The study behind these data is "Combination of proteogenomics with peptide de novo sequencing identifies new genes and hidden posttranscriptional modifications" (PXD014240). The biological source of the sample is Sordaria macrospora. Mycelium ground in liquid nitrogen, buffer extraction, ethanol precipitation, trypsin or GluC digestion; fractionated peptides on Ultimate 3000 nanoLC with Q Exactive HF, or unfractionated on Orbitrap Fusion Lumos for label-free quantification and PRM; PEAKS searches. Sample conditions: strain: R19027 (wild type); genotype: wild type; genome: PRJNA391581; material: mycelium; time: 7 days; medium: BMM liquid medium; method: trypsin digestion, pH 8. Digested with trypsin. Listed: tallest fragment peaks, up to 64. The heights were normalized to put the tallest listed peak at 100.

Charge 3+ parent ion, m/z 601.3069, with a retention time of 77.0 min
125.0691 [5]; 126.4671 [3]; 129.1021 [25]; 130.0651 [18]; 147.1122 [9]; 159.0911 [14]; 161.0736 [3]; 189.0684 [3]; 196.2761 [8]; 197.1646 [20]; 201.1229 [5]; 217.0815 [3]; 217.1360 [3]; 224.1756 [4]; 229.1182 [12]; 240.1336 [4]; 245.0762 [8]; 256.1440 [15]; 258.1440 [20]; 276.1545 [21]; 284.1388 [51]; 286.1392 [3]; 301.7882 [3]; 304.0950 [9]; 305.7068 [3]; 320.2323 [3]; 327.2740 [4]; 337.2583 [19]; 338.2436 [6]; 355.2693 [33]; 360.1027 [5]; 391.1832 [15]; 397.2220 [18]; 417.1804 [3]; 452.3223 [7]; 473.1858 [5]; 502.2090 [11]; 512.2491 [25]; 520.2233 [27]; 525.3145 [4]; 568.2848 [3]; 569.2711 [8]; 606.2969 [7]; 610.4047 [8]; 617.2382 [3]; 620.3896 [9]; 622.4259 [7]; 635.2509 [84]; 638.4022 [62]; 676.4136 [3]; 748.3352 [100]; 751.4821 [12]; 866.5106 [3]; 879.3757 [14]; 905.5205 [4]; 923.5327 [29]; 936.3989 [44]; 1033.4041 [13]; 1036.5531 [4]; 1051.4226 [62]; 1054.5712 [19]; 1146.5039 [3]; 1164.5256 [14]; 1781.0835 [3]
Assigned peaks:
- y6, 748.3352
- y5, 635.2509
- y9, 1051.4226
- b5, 638.4022
- int. PW, 284.1388
- y8, 936.3989
- b3, 355.2693
- b8, 923.5327
- y4, 520.2233
- y1-H2O, 129.1021
- int. PWLD, 512.2491
- y2, 276.1545
- y2-H2O, 258.1440
- b3-H2O, 337.2583
- b9, 1054.5712
- int. LPW, 397.2220
- y3, 391.1832
- int. PW-CO, 256.1440
- immonium W, 159.0911
- y7, 879.3757
- y9-H2O, 1033.4041
- int. LD, 229.1182
- b6, 751.4821
- y4-H2O, 502.2090
- int. DGM, 304.0950
- y1, 147.1122
- b5-H2O, 620.3896
- int. DE, 245.0762
- int. PWLDG, 569.2711
- a5, 610.4047
- b4, 452.3223
- b3-NH3, 338.2436
- int. DED, 360.1027
- int. LD-CO, 201.1229
- int. LDED, 473.1858
- b9-H2O, 1036.5531
- b2-H2O, 224.1756
- a3, 327.2740
- b8-H2O, 905.5205
- int. GM-CO, 161.0736
- y5-H2O, 617.2382
- int. DE-CO, 217.0815
- int. LDG, 286.1392
- b7, 866.5106
- int. LDGM, 417.1804
- int. GM, 189.0684
- y10-H2O, 1146.5039
Rank 1: KLLPWLDGMLDEDEK, near certain
Modifications: none
Cleavages seen: 12 of 14
Source protein: Fructose-bisphosphate aldolase (SMACR_08213, A0A8S8ZDL3)
Organism: Sordaria macrospora